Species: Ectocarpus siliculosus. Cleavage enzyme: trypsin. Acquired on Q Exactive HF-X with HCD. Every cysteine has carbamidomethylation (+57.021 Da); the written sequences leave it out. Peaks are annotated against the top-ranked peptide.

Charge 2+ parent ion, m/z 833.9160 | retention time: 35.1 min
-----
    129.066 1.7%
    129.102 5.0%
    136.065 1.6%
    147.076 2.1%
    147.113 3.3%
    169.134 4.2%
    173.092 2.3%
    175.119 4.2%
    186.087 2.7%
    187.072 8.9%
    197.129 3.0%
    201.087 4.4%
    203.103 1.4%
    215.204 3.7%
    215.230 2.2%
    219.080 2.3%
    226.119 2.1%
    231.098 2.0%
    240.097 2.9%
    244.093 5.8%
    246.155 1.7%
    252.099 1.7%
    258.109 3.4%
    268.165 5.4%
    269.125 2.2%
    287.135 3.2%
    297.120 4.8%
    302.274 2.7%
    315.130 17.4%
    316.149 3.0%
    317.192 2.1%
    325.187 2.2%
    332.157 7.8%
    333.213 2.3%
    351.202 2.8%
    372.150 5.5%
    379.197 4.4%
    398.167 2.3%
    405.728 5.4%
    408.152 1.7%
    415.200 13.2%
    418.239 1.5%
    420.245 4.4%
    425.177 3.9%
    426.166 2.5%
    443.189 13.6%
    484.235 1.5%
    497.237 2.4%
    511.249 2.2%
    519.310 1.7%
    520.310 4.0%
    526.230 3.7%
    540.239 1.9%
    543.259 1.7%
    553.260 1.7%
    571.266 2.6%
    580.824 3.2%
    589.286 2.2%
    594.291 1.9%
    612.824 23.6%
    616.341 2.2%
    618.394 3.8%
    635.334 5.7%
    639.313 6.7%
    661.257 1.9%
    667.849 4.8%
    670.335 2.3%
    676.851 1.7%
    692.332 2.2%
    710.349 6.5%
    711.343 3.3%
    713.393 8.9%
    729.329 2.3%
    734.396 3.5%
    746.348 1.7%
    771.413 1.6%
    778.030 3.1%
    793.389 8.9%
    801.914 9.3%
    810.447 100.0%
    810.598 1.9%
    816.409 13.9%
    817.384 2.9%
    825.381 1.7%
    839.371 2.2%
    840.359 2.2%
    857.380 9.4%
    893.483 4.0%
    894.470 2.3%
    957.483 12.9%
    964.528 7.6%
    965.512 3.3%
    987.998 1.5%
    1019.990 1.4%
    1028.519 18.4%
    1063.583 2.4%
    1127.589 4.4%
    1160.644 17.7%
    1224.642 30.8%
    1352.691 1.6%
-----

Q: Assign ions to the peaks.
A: 175.119 (y1+), 246.155 (y2+), 317.192 (y3+), 418.239 (y4+), 616.341 (y6+), 713.393 (y7+), 810.447 (y8+), 405.728 (y8++), 957.483 (y9+), 1028.519 (y10+), 1127.589 (y11+), 1224.642 (y12+), 612.824 (y12++), 1352.691 (y13+), 676.851 (y13++), 129.066 (b2+), 186.087 (b3+), 315.130 (b4+), 443.189 (b5+), 540.239 (b6+), 639.313 (b7+), 710.349 (b8+), 857.380 (b9+), 893.483 (y9-CH4SO+), 1063.583 (y11-CH4SO+), 1160.644 (y12-CH4SO+), 580.824 (y12-CH4SO++), 667.849 (y13-H2O++), 297.120 (b4-H2O+), 425.177 (b5-H2O+), 426.166 (b5-NH3+), 692.332 (b8-H2O+), 793.389 (b9-CH4SO+), 839.371 (b9-H2O+), 840.359 (b9-NH3+), 287.135 (a4+), 801.914 (p-CH4SO++), 169.134 (int. PV-CO), 173.092 (int. TA), 187.072 (int. GE), 197.129 (int. PV), 203.103 (int. TT), 219.080 (int. AM[Oxidation]), 226.119 (int. QP), 240.097 (int. EQ-H2O), 244.093 (int. GGE), 258.109 (int. EQ), 268.165 (int. PVA), 325.187 (int. QPV), 372.150 (int. GGEQ), 415.200 (int. PVAM[Oxidation])

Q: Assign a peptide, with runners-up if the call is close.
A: AGGEQPVAM[Oxidation]PPPTTAAR
Probability correct: 99%
Also possible: none found

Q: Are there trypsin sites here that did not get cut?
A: Missed sites: 0.

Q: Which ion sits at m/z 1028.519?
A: The peak at m/z 1028.519 is the ion y10+, which here means the last 10 residues (AMPPPTTAAR), charge 1+.

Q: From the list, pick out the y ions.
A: y1, y2, y3, y4, y6, y7, y8, y9, y10, y11, y12 and y13.